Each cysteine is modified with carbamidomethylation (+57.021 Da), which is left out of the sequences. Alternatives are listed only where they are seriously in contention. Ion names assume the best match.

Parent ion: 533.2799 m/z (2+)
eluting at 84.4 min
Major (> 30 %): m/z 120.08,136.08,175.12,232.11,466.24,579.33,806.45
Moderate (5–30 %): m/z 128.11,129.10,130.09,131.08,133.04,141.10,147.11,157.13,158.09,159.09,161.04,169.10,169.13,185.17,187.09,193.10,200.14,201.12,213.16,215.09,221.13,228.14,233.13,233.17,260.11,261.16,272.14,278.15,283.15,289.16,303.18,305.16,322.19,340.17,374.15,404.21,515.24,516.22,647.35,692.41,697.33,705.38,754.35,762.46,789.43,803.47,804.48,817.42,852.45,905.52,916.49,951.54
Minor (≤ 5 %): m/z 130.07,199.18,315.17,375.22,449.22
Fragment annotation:
mz,ion
175.12,y1
322.19,y2
466.24,y4
579.33,y5
692.41,y6
806.45,y7
905.52,y8
260.11,b2
374.15,b3
158.09,y1-NH3
305.16,y2-NH3
449.22,y4-NH3
789.43,y7-NH3
133.04,a1
232.11,a2
200.14,int(NL-CO)
228.14,int(NL)
120.08,immonium F
ID: CVNLLGSFR
Confidence: 0.99
Modifications: only the fixed ones; Error: +1.5 ppm; Bonds covered: 7 of 8; Precursor neutral mass: 1064.545 Da

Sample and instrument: Sample from Bombyx mori. Conditions of this sample: material: whole animal; time: pupa, day 3 post-pupation; stage: pupa. The proteins had been digested by trypsin. MS/MS on Orbitrap Exploris 480, fragmentation by HCD.